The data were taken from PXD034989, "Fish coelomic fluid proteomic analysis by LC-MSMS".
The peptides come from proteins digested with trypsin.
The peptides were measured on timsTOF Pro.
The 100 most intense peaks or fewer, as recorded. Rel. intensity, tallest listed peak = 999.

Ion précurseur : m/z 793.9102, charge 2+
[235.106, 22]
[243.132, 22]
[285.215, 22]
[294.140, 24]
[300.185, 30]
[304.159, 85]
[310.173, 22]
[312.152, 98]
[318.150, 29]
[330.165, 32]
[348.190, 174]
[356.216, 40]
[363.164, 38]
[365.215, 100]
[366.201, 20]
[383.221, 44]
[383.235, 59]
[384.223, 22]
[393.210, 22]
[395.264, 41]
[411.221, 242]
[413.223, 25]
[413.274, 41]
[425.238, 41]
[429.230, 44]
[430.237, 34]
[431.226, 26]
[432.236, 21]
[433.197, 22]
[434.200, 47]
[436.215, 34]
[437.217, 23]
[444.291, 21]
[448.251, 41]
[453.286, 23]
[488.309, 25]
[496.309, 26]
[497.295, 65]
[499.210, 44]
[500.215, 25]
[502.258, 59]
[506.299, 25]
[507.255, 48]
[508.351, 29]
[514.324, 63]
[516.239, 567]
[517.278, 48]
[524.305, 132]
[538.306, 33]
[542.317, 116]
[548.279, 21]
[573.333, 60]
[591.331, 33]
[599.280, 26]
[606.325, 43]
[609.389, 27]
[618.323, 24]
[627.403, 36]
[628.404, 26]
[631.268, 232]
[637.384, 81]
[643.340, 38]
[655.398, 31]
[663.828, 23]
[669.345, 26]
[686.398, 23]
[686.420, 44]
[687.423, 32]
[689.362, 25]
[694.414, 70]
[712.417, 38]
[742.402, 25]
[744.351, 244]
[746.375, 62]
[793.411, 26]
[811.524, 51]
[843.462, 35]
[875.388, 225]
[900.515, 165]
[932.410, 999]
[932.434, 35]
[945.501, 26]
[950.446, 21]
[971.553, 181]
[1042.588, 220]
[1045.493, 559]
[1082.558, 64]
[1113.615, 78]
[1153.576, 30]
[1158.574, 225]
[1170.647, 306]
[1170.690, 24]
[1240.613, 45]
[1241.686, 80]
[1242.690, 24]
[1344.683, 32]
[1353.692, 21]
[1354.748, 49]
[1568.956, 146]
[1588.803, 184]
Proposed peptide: ELSVLLGMLDPDER 99%
Modified residues: none
Chemical formula: C68H115N17O24S
Calculated mass: 1585.8022 Da
Error: +2.3 ppm
Bond coverage: 10 of 13
Fragment annotation: y8 at 932.410 | y4 at 516.239 | y9 at 1045.493 | y6 at 744.351 | b4-H2O at 411.221 | y5 at 631.268 | y10 at 1158.574 | y7 at 875.388 | b5-H2O at 524.305 | b5 at 542.317 | b3-H2O at 312.152 | y2 at 304.159 | b6-H2O at 637.384 | b7-H2O at 694.414 | a5 at 514.324 | y11-NH3 at 1240.613 | b4 at 429.230 | y4-NH3 at 499.210 | internal LSVL at 413.274 | b7 at 712.417 | a6 at 627.403 | b8 at 843.462 | b3 at 330.165 | y12 at 1344.683 | b6 at 655.398 | a6 13C at 628.404 | y4-NH3 13C at 500.215 | y12-H2O 2+ at 663.828 | b2 at 243.132